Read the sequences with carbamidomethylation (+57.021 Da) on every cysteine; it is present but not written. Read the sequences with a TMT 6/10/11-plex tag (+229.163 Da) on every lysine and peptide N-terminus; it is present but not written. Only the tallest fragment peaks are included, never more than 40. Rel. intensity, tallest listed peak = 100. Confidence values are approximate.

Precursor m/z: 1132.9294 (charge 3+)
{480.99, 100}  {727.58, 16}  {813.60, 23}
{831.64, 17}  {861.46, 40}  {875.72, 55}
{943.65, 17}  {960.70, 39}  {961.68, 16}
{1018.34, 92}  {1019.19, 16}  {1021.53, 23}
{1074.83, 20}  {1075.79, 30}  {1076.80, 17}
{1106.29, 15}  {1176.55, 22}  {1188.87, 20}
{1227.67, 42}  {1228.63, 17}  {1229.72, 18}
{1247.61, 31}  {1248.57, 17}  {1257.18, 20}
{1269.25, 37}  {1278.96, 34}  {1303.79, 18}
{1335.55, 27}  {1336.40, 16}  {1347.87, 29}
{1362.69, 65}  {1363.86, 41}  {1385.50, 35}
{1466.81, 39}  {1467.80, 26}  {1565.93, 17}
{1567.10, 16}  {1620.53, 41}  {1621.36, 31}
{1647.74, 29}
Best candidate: SEVNSDCLLDGLDALVYDLDFPALRK (prob. 90%)
Monoisotopic mass: 3395.7689 Da | Error: -0.7 ppm | Share of listed intensity explained: 63% | Species: Homo sapiens | Precursor neutral mass: 3395.766 Da | Residues the ladder does not order: S1-D6, G11-D13, A14-L15, D18-D20, P22-K26
Ion assignments: 480.99 y6²⁺, 813.60 y5, 861.46 b6, 875.72 y13²⁺, 943.65 y6-NH3, 960.70 y6, 961.68 y6 isotope, 1018.34 y16²⁺, 1021.53 b7, 1075.79 y7 or y17²⁺, 1188.87 y8 or y19²⁺, 1229.72 b9-H2O, 1247.61 b9, 1248.57 b9 isotope, 1303.79 y9, 1362.69 b10, 1363.86 b10 isotope, 1466.81 y10, 1467.80 y10 isotope, 1565.93 y11, 1567.10 y11 isotope, 1647.74 b13

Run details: The sample derives from Homo sapiens. The sample was digested using trypsin. Precursors were fragmented using CID; instrument: Orbitrap Fusion Lumos. Fragment masses are of low resolution, good to about 0.5 m/z.